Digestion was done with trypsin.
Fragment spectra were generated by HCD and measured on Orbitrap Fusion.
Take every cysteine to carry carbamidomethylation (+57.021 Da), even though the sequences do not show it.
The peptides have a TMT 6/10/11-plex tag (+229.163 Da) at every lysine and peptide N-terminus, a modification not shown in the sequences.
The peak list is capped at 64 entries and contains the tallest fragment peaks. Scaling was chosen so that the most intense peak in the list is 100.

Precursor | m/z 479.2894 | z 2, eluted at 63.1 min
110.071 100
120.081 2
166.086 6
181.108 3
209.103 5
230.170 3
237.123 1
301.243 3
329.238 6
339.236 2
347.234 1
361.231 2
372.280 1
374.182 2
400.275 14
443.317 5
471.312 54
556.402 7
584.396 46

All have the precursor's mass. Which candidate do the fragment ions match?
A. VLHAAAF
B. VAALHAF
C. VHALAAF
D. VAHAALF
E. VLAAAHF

VAALHAF, choice B. The b and y ions that match come to 4 for A, 8 for B, 4 for C, 3 for D and 4 for E.

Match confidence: near certain, 99%
Fragment annotation: 110.07 -> immonium H, 120.08 -> immonium F, 166.09 -> y1, 181.11 -> int HA-CO, 209.10 -> int HA, 230.17 -> tag ion, 237.12 -> y2, 301.24 -> a1, 329.24 -> b1, 361.23 -> b5++, 372.28 -> a2, 374.18 -> y3, 400.28 -> b2, 443.32 -> a3, 471.31 -> b3, 556.40 -> a4, 584.40 -> b4